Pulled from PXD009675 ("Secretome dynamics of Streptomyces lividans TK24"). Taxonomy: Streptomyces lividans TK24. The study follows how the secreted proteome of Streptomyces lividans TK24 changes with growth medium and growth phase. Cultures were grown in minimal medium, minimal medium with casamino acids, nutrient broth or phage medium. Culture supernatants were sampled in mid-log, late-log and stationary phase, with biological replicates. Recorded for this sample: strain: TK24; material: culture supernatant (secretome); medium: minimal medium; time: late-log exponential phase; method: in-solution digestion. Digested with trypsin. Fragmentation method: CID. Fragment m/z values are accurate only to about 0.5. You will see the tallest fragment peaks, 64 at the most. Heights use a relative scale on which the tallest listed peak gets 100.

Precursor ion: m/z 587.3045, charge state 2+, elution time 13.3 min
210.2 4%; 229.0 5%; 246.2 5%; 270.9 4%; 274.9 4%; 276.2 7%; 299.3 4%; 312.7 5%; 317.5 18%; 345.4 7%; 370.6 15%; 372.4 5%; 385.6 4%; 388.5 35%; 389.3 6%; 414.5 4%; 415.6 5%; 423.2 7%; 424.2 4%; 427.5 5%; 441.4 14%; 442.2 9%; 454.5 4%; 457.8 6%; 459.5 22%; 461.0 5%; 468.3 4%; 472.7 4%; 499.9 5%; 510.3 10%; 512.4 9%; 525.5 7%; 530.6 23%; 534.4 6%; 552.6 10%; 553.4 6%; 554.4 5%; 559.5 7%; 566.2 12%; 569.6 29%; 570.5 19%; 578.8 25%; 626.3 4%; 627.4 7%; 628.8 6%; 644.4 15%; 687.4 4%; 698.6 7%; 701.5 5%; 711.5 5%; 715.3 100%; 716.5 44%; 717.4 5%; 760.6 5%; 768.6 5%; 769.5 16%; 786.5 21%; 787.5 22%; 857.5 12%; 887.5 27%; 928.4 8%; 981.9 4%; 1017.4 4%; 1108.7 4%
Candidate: SAQTAANAAAAAR (firm, 99%)
Chemical formula: C46H80N18O18; Intensity explained: 46%; Backbone bonds with an ion: 3 of 12; Protein's organism: Streptomyces lividans; Observed mass: 1172.594 Da; Residues the ladder does not order: S1-Q3, T4-A10, A12-R13
Peak identities: 246.2 y2 | 299.3 y3-H2O | 317.5 y3 | 388.5 y4 or b4 | 441.4 b5-H2O or y5-H2O | 459.5 y5 or b5 | 512.4 b6-H2O | 530.6 y6 or b6 | 644.4 b7 or y7 | 687.4 a8 | 715.3 y8 or b8 | 769.5 b9-NH3 or y9-NH3 | 786.5 y9 or b9 | 857.5 b10 | 887.5 y10 | 928.4 b11